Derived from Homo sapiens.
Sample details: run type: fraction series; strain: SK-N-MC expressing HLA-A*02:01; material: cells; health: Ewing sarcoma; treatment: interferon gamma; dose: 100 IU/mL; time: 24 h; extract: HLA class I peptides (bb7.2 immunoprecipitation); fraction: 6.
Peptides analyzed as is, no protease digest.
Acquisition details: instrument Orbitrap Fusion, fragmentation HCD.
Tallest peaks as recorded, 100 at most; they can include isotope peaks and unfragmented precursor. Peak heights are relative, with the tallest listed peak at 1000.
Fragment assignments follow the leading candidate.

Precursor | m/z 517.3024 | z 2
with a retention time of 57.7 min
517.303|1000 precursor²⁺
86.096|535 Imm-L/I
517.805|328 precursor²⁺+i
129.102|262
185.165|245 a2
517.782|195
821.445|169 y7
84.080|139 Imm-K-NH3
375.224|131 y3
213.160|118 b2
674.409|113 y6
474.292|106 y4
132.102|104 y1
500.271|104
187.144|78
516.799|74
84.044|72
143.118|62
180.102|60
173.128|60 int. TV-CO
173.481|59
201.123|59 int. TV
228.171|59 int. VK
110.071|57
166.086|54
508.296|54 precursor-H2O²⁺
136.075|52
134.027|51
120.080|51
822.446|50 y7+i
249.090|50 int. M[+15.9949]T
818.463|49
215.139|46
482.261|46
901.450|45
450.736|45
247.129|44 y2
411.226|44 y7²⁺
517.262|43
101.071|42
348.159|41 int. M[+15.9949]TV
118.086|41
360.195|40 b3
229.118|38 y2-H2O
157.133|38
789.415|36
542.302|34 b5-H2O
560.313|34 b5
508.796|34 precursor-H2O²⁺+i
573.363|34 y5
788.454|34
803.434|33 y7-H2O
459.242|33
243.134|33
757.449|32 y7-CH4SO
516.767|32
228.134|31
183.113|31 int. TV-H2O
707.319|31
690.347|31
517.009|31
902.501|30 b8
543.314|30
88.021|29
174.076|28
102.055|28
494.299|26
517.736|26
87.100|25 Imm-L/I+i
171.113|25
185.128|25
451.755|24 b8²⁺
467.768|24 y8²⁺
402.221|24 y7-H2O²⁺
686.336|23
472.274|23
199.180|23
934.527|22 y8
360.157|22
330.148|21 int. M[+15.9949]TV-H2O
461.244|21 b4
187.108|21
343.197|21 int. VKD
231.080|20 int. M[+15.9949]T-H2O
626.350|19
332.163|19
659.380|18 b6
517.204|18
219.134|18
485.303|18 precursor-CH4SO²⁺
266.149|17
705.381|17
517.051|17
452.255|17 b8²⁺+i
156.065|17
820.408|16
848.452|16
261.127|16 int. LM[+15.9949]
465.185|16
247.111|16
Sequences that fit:
1. VLM[+15.9949]TVVKDL | 0.99
PTMs: oxidation on M3
Molecular formula: C46H84N10O14S
Monoisotopic mass: 1032.5889 Da
Error: +1.3 ppm
Matched intensity: 62%
Bonds covered: 8 of 8
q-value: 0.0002
Protein: ATP-dependent DNA/RNA helicase DHX36 (DHX36, Q9H2U1)
Location: 345-353
Observed mass: 1032.590 Da
Order not shown by the fragments: none